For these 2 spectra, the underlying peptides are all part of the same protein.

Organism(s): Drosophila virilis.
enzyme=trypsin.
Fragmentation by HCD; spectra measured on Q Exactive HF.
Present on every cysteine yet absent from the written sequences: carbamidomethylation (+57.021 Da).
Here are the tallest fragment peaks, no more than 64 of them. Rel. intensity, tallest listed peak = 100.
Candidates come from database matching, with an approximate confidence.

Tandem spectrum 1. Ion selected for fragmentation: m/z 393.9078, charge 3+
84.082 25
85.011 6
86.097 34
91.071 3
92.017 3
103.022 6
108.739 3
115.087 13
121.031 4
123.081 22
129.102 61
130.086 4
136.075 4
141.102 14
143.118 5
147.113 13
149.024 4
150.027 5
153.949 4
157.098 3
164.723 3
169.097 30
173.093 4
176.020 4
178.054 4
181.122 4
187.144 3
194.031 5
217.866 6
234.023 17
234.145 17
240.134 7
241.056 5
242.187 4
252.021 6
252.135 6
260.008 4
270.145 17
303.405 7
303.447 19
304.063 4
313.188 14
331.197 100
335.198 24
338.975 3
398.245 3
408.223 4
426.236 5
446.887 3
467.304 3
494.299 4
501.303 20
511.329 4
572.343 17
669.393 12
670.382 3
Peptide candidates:
1) LKPATPAAVPSK, confident
Explained peaks:
- 331.197: y3
- 129.102: y1-H2O
- 86.097: imm(L/I)
- 169.097: PA internal
- 84.082: imm(K-NH3)
- 335.198: y7++
- 501.303: y5
- 270.145: PAT internal
- 234.145: y2
- 572.343: y6
- 141.102: PA-CO internal
- 313.188: y3-H2O
- 147.113: y1
- 669.393: y7
- 240.134: PAA internal
- 252.135: PAT-H2O internal
- 242.187: b2
- 494.299: b5-NH3
- 130.086: y1-NH3
- 511.329: b5
- 173.093: AT internal
- 157.098: y3-H2O++

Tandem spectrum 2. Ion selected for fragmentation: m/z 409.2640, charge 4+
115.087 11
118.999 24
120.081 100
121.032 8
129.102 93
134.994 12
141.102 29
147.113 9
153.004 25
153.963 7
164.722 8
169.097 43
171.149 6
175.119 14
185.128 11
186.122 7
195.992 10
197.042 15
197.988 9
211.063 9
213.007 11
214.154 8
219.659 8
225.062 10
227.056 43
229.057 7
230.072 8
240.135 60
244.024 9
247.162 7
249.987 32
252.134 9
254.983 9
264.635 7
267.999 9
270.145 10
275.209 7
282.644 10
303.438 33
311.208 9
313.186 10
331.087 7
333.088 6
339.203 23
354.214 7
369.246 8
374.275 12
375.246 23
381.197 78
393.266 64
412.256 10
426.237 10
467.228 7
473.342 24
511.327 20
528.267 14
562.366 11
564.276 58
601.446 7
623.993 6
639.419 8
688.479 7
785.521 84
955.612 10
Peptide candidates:
1) LKPATPAAVPSKVVKK, confident
Explained peaks:
- 129.102: y1-H2O
- 785.521: y7
- 393.266: y7++
- 240.135: PAA internal
- 473.342: y4
- 375.246: y11+++
- 339.203: PAAV internal
- 511.327: b5
- 374.275: y3
- 562.366: y11++
- 270.145: PAT internal
- 412.256: VPSK internal
- 313.186: PSK internal
- 955.612: y9
- 252.134: PAT-H2O internal
- 147.113: y1
- 639.419: PSKVVK internal
- 247.162: b5-H2O++
- 688.479: y6
- 601.446: y5
- 275.209: y2

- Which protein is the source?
  Large ribosomal subunit protein eL22 (Dvir\GJ14723, B4MER5).

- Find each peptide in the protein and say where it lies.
  LKPATPAAVPSK (161-172), LKPATPAAVPSKVVKK (161-176).

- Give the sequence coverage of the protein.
  Of 299 residues, they cover 16 (5%).